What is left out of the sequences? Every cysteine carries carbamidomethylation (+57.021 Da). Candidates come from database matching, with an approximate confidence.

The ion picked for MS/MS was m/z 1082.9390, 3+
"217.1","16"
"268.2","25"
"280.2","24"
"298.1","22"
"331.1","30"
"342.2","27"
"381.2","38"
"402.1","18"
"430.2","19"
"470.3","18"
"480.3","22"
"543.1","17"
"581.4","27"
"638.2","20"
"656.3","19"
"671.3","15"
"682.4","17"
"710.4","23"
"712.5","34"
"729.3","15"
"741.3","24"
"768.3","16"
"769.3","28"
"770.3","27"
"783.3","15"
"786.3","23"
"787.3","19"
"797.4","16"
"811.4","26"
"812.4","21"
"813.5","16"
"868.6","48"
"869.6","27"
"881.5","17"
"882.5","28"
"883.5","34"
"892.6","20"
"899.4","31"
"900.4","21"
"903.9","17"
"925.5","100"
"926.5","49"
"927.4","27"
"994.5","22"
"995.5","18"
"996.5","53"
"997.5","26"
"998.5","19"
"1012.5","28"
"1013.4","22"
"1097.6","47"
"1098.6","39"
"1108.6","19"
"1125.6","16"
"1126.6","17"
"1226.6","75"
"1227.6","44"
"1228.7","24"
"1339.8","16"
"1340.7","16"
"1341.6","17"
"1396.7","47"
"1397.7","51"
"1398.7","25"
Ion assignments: 217.1: b2; 268.2: y2; 331.1: b3; 381.2: y3; 402.1: a4; 430.2: b4; 480.3: y4; 581.4: y5; 656.3: b6-NH3; 712.5: y6; 768.3: b7-H2O; 769.3: b7-NH3 or b14++; 786.3: b7; 811.4: y7; 868.6: y8; 881.5: b8-H2O; 882.5: b8-NH3; 899.4: b8; 900.4: b8 isotope; 903.9: y18++; 925.5: y9; 926.5: y9 isotope; 994.5: b9-H2O; 996.5: y10; 997.5: y10 isotope; 1012.5: b9; 1013.4: b9 isotope; 1097.6: y11; 1098.6: y11 isotope; 1108.6: b10-NH3; 1125.6: b10; 1126.6: b21++; 1226.6: y12; 1227.6: y12 isotope; 1339.8: y13; 1340.7: y13 isotope; 1396.7: y14; 1397.7: y14 isotope
Peptide candidates:
1. SENVQDLLLLDVTPLSLGIETAGGVMTVLIK(+8.01) (0.99)
Calculated monoisotopic mass: 3245.7924 Da; Mass error: +0.9 ppm; Share of listed intensity explained: 69%; Bond coverage: 21 of 30; Taxon: Homo sapiens; Precursor neutral mass: 3245.795 Da

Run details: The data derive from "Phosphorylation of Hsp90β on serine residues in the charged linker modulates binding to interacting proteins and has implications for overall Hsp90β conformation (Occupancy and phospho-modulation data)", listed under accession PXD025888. Species sampled: Homo sapiens. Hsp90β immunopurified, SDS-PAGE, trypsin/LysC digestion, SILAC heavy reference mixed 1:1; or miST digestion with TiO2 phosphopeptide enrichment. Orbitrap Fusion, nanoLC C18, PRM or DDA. MS/MS acquired on Orbitrap Fusion. Fragment tolerance: 0.5 m/z.